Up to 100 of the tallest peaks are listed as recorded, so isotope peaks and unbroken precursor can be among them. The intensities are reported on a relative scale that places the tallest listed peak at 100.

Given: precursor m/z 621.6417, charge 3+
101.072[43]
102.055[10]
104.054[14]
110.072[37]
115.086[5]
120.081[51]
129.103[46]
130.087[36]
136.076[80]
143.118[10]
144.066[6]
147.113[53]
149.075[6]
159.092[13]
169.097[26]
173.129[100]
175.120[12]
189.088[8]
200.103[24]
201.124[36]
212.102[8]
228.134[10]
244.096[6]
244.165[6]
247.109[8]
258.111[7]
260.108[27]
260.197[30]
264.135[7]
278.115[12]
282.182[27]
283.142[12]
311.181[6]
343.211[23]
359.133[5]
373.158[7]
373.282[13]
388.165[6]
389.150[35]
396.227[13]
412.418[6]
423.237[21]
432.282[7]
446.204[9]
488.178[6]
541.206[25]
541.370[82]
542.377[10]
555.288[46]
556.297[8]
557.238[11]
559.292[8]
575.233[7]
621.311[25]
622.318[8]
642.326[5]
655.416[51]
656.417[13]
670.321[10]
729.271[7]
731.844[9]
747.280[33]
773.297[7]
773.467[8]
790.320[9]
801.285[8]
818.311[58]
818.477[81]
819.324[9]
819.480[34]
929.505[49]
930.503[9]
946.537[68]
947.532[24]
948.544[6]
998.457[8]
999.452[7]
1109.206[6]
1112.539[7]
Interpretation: MQEWGDAVQYNPAIIK
ID confidence: firm, 99%
Elemental formula: C84H127N21O25S | Precursor mass error: +0.0 ppm | Share of listed intensity explained: 64% | Protein's organism: Homo sapiens | Order not fixed by the main ion series: M1-Q2, G5-D6, P12-A13
Identified fragments: 101.072: imm Q; 102.055: imm E; 104.054: imm M; 129.103: y1-H2O; 130.087: y1-NH3; 136.076: imm Y; 147.113: y1; 159.092: imm W; 169.097: internal-PA; 212.102: internal-NP; 228.134: internal-VQ; 258.111: internal-QE; 260.108: b2; 260.197: y2; 278.115: internal-YN; 282.182: internal-PAI; 283.142: internal-NPA; 373.282: y3; 389.150: b3; 396.227: internal-NPAI; 446.204: internal-YNPA; 488.178: internal-EWGD; 541.370: y5; 542.377: y5 isotope; 575.233: b4; 655.416: y6; 656.417: y6 isotope; 729.271: b6-H2O; 747.280: b6; 790.320: a7; 801.285: b7-NH3; 818.311: b7; 818.477: y7; 819.480: y7 isotope; 929.505: y8-NH3; 930.503: y8-NH3 isotope; 946.537: y8; 947.532: y8 isotope; 948.544: y8 2nd isotope

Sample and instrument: Material from Homo sapiens was analysed. Sample details: material: serum. MS/MS fragmentation: HCD.